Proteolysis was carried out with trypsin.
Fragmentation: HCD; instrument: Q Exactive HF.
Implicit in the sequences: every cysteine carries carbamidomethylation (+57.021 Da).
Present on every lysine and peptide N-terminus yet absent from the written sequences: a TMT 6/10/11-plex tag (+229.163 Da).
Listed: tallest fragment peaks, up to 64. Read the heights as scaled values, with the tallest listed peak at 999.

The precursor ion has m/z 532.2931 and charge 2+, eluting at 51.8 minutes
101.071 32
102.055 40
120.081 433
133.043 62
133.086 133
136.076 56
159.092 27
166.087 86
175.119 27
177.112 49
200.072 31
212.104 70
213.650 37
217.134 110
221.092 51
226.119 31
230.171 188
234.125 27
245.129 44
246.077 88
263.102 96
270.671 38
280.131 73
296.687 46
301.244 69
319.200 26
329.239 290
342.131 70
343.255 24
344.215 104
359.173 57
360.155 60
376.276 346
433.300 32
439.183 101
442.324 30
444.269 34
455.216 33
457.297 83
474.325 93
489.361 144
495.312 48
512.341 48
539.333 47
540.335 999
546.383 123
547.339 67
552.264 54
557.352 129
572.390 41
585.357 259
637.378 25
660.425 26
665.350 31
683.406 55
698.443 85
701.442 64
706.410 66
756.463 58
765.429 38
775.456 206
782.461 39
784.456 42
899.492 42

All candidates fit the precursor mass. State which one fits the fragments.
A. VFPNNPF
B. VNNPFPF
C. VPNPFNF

Selected: C, VPNPFNF. Matched b and y ions per candidate: 2 for A, 2 for B and 5 for C.

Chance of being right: 95%
Peak assignments: 120.081 -> F immonium; 166.087 -> y1; 230.171 -> intact tag; 263.102 -> y2-17; 280.131 -> y2; 301.244 -> a1; 329.239 -> b1; 359.173 -> internal-NPF; 512.341 -> a3; 540.335 -> b3; 756.463 -> a5; 784.456 -> b5